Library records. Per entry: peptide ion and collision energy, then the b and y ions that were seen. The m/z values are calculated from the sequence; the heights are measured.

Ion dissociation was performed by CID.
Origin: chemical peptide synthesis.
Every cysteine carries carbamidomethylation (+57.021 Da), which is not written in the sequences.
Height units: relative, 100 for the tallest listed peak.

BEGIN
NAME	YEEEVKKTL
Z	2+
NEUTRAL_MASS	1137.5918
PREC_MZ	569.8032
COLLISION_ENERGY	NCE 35
#Product m/z	Abundance	ion
233.150	20	y2
293.113	71	b2
294.708	1	y5++
359.229	3	y6++
361.245	27	y3
422.156	20	b3
423.750	60	y7++
453.732	7	b7++
488.271	27	y8++
489.340	36	y4
504.256	100	b8++
551.198	37	b4
588.408	31	y5
650.267	19	b5
717.451	32	y6
778.362	6	b6
846.493	90	y7
906.457	62	b7
975.536	7	y8
1007.504	4	b8
END

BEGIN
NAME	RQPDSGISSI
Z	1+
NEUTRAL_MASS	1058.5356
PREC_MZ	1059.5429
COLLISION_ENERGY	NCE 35
#Product m/z	Abundance	ion
382.220	1	b3
497.247	100	b4
563.304	1	y6
584.279	3	b5
641.300	2	b6
678.330	1	y7
754.384	4	b7
775.383	6	y8
841.416	5	b8
903.442	4	y9
928.448	10	b9
END

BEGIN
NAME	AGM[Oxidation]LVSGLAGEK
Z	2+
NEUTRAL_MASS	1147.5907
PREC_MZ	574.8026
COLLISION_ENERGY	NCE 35
#Product m/z	Abundance	ion
276.101	15	b3
276.155	15	y2
287.663	1	y6++
331.179	1	y7++
333.177	14	y3
389.185	17	b4
404.214	17	y4
437.256	1	y9++
488.254	50	b5
510.773	28	y10++
517.298	5	y5
539.284	7	y11++
574.320	1	y6
575.286	1	b6
632.307	3	b7
661.352	100	y7
745.391	7	b8
760.420	44	y8
816.428	10	b9
873.450	26	b10
873.504	26	y9
1002.492	6	b11
1020.539	1	y10
1077.561	1	y11
END

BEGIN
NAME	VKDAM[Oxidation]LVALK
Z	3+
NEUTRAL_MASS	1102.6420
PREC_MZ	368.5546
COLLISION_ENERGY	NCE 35
#Product m/z	Abundance	ion
147.113	10	y1
166.121	1	y3++
172.102	1	b3++
207.621	1	b4++
215.655	4	y4++
228.171	2	b2
260.197	6	y2
272.197	7	y5++
281.139	15	b5++
331.234	100	y3
337.681	23	b6++
343.198	5	b3
345.715	7	y6++
381.233	4	y7++
387.215	8	b7++
414.235	6	b4
422.733	2	b8++
430.302	43	y4
438.747	9	y8++
479.276	2	b9++
502.794	50	y9++
543.386	29	y5
561.270	16	b5
674.354	21	b6
690.422	1	y6
761.459	1	y7
773.423	1	b7
844.460	2	b8
876.486	1	y8
957.544	1	b9
END

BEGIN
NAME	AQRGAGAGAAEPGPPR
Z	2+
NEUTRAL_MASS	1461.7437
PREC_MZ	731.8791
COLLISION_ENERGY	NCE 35
#Product m/z	Abundance	ion
272.172	1	y2
335.175	1	b8++
356.204	3	b3
369.224	2	y3
406.212	2	b10++
413.226	1	b4
426.222	1	y9++
426.246	1	y4
470.733	1	b11++
484.263	1	b5
490.251	1	y11++
519.260	1	b12++
523.299	100	y5
541.284	1	b6
547.771	1	b13++
554.281	1	y13++
596.297	1	b14++
612.321	2	b7
632.331	4	y14++
644.823	1	b15++
652.341	3	y6
669.343	2	b8
696.361	3	y15++
723.378	21	y7
740.380	2	b9
794.416	3	y8
811.417	6	b10
851.437	7	y9
922.474	4	y10
940.460	100	b11
979.496	7	y11
1037.512	1	b12
1050.533	3	y12
1094.534	7	b13
1107.554	16	y13
1191.587	1	b14
1288.639	1	b15
END

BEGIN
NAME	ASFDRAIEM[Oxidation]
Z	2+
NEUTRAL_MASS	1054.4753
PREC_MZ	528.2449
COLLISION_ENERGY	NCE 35
#Product m/z	Abundance	ion
159.076	2	b2
166.053	21	y1
289.140	1	b5++
295.096	31	y2
306.145	1	b3
318.163	1	y5++
381.201	2	b7++
408.180	9	y3
421.172	5	b4
445.722	8	b8++
449.210	40	y7++
479.217	8	y4
492.726	9	y8++
577.273	7	b5
635.318	8	y5
648.310	14	b6
750.345	24	y6
761.394	100	b7
890.437	64	b8
897.413	16	y7
984.445	1	y8
END

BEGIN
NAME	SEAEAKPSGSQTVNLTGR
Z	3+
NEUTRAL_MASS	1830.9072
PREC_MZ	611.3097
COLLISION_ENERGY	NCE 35
#Product m/z	Abundance	ion
175.119	3	y1
217.082	10	b2
232.140	7	y2
280.661	1	y5++
288.119	7	b3
308.650	1	b6++
330.195	3	y6++
333.188	8	y3
357.177	1	b7++
417.162	5	b4
429.204	2	b9++
444.749	2	y8++
446.272	9	y4
472.720	18	b10++
488.199	8	b5
488.265	8	y9++
516.775	4	y10++
536.749	8	b11++
560.291	42	y11++
560.315	42	y5
587.273	21	b12++
616.294	9	b6
636.807	12	b13++
659.383	12	y6
693.828	11	b14++
708.384	25	y14++
713.346	5	b7
750.370	13	b15++
760.431	9	y7
772.905	17	y15++
800.894	12	b16++
808.424	100	y16++
829.405	5	b17++
857.400	4	b9
872.945	1	y17++
888.490	3	y8
944.432	4	b10
975.522	1	y9
1032.543	1	y10
1072.491	2	b11
1119.575	1	y11
1173.538	1	b12
1216.628	1	y12
1272.607	1	b13
END